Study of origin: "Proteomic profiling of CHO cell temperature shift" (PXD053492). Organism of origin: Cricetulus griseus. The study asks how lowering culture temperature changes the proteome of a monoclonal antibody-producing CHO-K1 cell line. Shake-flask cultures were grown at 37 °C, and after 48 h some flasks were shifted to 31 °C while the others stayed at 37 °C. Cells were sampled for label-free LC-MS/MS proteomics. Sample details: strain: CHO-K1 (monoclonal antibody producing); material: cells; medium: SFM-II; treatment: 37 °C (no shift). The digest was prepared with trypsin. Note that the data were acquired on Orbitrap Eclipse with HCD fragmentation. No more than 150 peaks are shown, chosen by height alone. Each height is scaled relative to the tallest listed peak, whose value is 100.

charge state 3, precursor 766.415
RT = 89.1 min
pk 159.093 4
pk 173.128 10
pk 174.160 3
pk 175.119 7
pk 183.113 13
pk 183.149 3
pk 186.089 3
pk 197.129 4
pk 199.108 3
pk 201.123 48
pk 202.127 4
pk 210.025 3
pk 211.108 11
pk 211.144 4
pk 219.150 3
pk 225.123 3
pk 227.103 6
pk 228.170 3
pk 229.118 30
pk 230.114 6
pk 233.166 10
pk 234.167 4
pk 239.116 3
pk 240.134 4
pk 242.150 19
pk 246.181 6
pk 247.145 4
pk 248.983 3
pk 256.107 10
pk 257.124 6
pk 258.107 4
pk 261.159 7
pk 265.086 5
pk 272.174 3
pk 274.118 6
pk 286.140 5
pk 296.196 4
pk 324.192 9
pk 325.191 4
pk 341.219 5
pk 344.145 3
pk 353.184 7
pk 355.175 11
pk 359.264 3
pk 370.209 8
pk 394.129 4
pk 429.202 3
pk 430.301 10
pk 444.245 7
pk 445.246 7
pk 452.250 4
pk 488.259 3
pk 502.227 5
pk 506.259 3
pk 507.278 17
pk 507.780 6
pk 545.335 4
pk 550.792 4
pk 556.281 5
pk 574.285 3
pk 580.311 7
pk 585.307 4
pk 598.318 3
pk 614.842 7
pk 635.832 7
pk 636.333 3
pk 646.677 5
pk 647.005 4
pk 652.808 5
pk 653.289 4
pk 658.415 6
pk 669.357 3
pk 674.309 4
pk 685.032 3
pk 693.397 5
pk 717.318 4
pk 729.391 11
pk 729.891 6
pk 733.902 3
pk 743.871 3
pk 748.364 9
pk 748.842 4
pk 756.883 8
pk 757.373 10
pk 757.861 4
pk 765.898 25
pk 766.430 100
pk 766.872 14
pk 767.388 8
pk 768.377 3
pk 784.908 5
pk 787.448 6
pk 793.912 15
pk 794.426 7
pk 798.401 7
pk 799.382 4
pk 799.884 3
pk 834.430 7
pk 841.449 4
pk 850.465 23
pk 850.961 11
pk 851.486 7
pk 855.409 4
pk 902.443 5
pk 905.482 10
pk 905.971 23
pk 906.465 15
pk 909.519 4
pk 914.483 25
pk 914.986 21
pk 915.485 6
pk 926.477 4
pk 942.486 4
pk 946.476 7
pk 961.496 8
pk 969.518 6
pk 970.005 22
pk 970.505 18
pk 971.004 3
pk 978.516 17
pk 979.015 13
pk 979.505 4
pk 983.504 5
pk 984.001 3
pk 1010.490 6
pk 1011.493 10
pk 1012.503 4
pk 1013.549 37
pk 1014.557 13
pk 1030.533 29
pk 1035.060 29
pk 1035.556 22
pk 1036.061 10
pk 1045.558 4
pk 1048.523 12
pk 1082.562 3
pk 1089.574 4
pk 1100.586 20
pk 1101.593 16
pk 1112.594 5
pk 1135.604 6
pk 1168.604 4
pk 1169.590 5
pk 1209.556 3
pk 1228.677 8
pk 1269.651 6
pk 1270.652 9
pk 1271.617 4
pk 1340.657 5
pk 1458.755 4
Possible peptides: {"EVLQQLETQKSPEELDALVK": "90%"}
Modifications: none
Molecular formula: C100H169N25O36
Theoretical neutral mass: 2296.2162 Da
Precursor neutral mass: 2296.223 Da
Residues the ladder does not order: E1-V2, T8-Q9, P12-E13, V19-K20
Interpreted peaks:
199.11,internal PE-CO
201.12,a2
202.13,a2 isotope
211.11,b2-H2O
227.10,internal PE
228.17,y2-H2O
229.12,b2
230.11,internal TQ
242.15,internal LQ
246.18,y2
257.12,internal QQ
324.19,b3-H2O
341.22,internal VLQ
359.26,y3
370.21,internal LQQ
430.30,y4
452.25,b4-H2O
507.28,y9++
507.78,y9++ isotope
545.34,y5
550.79,y10++
580.31,b5-H2O
598.32,b5
614.84,y11++
658.42,y6
693.40,b6-H2O
729.39,y13++
729.89,y13++ isotope
784.91,y14-H2O++
787.45,y7
793.91,y14++
841.45,y15-H2O++
850.47,y15++
850.96,y15++ isotope
905.48,y16-H2O++
905.97,y16-NH3++
906.47,y16-NH3++ isotope
914.48,y16++
914.99,y16++ isotope
915.49,y16++ 2nd isotope
969.52,y17-H2O++
970.01,b17++
970.51,b17++ isotope
971.00,b17++ 2nd isotope
978.52,y17++
979.02,y17++ isotope
1013.55,y9
1014.56,y9 isotope
1035.06,y18++
1035.56,y18++ isotope
1036.06,y18++ 2nd isotope
1082.56,y10-H2O
1100.59,y10
1101.59,y10 isotope
1228.68,y11